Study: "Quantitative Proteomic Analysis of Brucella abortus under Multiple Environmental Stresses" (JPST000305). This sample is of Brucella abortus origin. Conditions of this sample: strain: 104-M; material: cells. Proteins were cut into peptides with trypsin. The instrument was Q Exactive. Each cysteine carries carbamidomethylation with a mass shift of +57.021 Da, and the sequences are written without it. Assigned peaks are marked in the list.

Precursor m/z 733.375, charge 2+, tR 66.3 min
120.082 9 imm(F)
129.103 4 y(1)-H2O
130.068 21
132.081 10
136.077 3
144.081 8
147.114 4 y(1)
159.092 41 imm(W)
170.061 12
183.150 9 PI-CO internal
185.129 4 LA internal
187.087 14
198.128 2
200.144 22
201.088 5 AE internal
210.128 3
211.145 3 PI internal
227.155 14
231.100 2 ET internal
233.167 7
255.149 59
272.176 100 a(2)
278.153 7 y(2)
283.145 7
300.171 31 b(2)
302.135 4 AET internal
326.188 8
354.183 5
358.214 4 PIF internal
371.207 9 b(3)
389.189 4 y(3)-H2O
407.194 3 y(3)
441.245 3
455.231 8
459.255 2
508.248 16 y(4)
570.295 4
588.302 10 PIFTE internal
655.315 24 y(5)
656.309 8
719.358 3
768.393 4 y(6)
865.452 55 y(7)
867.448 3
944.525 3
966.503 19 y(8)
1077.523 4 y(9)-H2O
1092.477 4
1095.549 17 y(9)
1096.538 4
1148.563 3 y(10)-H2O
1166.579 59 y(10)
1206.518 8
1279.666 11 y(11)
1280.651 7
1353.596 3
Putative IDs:
1. WLAETPIFTEMK: 99%
Calculated mass: 1464.7323 Da
Bond coverage: 11 of 11
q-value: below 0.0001
Species: Brucella abortus
Observed mass: 1464.735 Da
Order taken from the database: none